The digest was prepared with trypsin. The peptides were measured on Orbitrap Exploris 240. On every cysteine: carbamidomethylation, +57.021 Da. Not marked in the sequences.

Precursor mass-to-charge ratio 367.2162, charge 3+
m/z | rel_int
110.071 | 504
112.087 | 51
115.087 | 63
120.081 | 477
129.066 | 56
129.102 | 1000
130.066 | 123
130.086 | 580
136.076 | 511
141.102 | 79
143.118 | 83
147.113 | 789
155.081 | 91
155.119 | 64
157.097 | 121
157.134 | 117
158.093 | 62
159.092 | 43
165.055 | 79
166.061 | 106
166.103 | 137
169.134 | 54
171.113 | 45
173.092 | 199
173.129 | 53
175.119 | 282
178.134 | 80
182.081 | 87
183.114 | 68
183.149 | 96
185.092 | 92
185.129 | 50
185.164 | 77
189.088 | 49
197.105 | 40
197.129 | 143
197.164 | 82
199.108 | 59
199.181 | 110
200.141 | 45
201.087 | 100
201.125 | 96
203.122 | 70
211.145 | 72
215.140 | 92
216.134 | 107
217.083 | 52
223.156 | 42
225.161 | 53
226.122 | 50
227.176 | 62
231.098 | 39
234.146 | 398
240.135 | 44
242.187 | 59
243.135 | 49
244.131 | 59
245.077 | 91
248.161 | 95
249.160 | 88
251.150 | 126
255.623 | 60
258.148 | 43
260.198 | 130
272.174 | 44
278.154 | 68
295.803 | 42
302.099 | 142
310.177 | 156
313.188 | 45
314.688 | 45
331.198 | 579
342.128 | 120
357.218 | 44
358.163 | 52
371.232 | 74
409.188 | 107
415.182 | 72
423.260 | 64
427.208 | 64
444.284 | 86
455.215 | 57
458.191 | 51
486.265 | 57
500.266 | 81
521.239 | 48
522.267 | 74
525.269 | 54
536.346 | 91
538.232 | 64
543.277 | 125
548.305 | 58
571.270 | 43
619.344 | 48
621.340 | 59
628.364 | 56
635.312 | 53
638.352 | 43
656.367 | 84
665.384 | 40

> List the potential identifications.
LKDEGLLPSK
Assignment confidence: 99%

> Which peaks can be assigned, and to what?
129.10,y_1-H2O
147.11,y_1
130.09,y_1-NH3
331.20,y_3
234.15,y_2
302.10,internal-DEG
166.10,y_3^2
543.28,b_5
157.10,y_3-H2O^2
216.13,y_2-H2O
444.28,y_4
656.37,b_6
415.18,internal-DEGL
242.19,b_2
486.27,b_4
525.27,b_5-H2O
225.16,b_2-NH3
313.19,y_3-H2O
357.22,b_3
638.35,b_6-H2O